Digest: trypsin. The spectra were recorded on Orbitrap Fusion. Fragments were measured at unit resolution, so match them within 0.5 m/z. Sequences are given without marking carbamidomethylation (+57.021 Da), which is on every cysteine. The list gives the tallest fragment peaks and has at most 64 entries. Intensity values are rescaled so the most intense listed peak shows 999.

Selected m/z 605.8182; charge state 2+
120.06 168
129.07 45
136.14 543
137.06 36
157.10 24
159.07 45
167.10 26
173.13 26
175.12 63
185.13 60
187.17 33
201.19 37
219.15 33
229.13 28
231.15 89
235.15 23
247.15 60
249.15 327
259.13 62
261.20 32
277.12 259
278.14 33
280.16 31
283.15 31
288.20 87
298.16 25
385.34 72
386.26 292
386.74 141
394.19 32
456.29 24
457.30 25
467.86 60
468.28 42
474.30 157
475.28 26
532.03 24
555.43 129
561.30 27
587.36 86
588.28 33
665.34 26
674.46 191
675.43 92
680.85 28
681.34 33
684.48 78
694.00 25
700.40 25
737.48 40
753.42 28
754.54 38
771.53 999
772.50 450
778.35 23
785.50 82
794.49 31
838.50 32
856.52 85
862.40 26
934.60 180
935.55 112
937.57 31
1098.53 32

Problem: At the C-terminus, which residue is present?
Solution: Arginine, i.e. R.

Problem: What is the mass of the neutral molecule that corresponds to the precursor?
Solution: M = (m/z − 1.00728) × 2 = 1209.622 Da.

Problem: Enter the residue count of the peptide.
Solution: 9 amino acid residues.

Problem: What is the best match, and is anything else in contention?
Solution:
- EFYPSIWIR - secure, 99%

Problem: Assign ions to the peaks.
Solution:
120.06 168 immonium F
129.07 45 unassigned
136.14 543 immonium Y
137.06 36 unassigned
157.10 24 y1-H2O
159.07 45 immonium W
167.10 26 unassigned
173.13 26 unassigned
175.12 63 y1
185.13 60 unassigned
187.17 33 unassigned
201.19 37 unassigned
219.15 33 unassigned
229.13 28 unassigned
231.15 89 unassigned
235.15 23 unassigned
247.15 60 unassigned
249.15 327 a2
259.13 62 b2-H2O
261.20 32 unassigned
277.12 259 b2
278.14 33 unassigned
280.16 31 unassigned
283.15 31 unassigned
288.20 87 y2
298.16 25 unassigned
385.34 72 unassigned
386.26 292 y6(2+)
386.74 141 unassigned
394.19 32 unassigned
456.29 24 y3-H2O
457.30 25 y3-NH3
467.86 60 y7(2+)
468.28 42 unassigned
474.30 157 y3
475.28 26 y3+i
532.03 24 unassigned
555.43 129 unassigned
561.30 27 unassigned
587.36 86 y4
588.28 33 y4+i
665.34 26 unassigned
674.46 191 y5
675.43 92 y5+i
680.85 28 unassigned
681.34 33 unassigned
684.48 78 unassigned
694.00 25 unassigned
700.40 25 unassigned
737.48 40 b6
753.42 28 y6-H2O
754.54 38 unassigned
771.53 999 y6
772.50 450 y6+i
778.35 23 unassigned
785.50 82 unassigned
794.49 31 unassigned
838.50 32 unassigned
856.52 85 unassigned
862.40 26 unassigned
934.60 180 y7
935.55 112 y7+i
937.57 31 unassigned
1098.53 32 unassigned